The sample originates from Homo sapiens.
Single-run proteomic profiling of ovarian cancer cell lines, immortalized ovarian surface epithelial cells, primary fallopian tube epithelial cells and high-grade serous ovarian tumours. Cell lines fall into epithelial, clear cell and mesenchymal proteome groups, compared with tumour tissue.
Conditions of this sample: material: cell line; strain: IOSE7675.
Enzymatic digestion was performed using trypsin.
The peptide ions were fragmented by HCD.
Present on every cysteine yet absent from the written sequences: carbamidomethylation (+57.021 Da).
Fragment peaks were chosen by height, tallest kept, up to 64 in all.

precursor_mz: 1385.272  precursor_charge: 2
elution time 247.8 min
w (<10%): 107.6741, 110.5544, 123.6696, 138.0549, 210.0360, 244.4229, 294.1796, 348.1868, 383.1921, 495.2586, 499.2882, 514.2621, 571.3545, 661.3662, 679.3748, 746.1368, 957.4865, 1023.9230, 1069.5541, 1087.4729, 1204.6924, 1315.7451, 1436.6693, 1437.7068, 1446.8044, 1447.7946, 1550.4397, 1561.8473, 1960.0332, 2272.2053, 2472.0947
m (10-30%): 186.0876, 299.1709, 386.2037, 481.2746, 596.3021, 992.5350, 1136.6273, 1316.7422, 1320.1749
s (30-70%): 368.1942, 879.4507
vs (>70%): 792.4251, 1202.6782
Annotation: [(1202.6782, "y(11)"), (792.4251, "y(7)"), (368.1942, "b(4)-H2O"), (879.4507, "y(8)"), (386.2037, "b(4)"), (299.1709, "b(3)"), (992.5350, "y(9)"), (186.0876, "b(2)"), (596.3021, "y(5)"), (481.2746, "b(5)-H2O"), (1315.7451, "y(12)"), (495.2586, "y(4)"), (1960.0332, "y(19)"), (348.1868, "y(3)"), (1446.8044, "y(13)"), (499.2882, "b(5)"), (679.3748, "b(7)-H2O")]
Top hit: NAISLPTIGGSQALMLPLLSPVTFNSK
Certainty: confident
Other candidates: none
Modifications: none | Protein's organism: Homo sapiens | Observed mass: 2768.529 Da